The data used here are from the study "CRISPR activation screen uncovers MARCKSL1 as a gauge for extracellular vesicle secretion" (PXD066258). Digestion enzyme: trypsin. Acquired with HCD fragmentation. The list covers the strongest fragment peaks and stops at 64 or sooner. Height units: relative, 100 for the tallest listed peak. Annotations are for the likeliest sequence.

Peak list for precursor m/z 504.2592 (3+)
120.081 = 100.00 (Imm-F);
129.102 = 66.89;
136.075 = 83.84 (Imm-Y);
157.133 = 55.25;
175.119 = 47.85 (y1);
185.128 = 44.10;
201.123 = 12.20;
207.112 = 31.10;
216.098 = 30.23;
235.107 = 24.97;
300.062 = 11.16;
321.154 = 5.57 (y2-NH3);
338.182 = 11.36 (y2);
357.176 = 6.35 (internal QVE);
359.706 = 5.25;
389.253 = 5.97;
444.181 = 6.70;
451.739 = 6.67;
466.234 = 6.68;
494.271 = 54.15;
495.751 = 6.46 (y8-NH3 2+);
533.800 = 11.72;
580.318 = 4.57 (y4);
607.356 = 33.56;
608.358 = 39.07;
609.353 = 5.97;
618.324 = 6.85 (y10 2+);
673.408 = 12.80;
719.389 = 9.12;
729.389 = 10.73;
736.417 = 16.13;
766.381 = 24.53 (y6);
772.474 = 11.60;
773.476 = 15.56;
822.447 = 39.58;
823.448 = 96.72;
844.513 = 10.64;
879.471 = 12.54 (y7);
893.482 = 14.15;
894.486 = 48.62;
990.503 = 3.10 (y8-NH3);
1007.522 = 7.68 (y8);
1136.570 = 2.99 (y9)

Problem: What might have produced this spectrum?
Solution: {"FQVEQIGENKYR": "99%"}